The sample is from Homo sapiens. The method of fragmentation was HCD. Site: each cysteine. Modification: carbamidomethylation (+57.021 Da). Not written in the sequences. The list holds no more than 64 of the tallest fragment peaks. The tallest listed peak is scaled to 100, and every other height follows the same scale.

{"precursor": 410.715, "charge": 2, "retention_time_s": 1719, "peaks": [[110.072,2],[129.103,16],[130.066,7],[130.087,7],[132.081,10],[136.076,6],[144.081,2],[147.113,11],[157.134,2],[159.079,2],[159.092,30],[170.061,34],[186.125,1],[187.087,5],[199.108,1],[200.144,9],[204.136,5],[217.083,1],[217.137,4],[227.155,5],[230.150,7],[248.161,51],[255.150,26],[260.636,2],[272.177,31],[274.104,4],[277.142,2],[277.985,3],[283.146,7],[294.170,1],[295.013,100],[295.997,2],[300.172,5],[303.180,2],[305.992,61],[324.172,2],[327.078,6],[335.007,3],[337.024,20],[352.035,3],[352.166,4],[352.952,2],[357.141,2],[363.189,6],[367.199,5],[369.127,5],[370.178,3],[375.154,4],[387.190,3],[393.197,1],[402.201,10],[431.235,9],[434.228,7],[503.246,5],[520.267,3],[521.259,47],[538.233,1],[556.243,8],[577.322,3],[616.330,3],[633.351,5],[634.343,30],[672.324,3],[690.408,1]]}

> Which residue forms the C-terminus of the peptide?
Lysine, K.

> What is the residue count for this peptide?
A total of 7 residues.

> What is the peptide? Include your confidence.
WLSADTK
Confidence: very strong, 99%

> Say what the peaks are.
129.103 (y1-H2O), 130.087 (y1-NH3), 147.113 (y1), 159.092 (immonium W), 230.150 (y2-H2O), 248.161 (y2), 272.177 (a2), 274.104 (int(SAD)), 300.172 (b2), 363.189 (y3), 375.154 (int(SADT)), 387.190 (int(LSAD)), 402.201 (precursor-NH3++), 434.228 (y4), 503.246 (y5-H2O), 521.259 (y5), 616.330 (y6-H2O), 634.343 (y6)

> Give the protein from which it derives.
Anillin (ANLN, Q9NQW6), residues 1086 to 1092.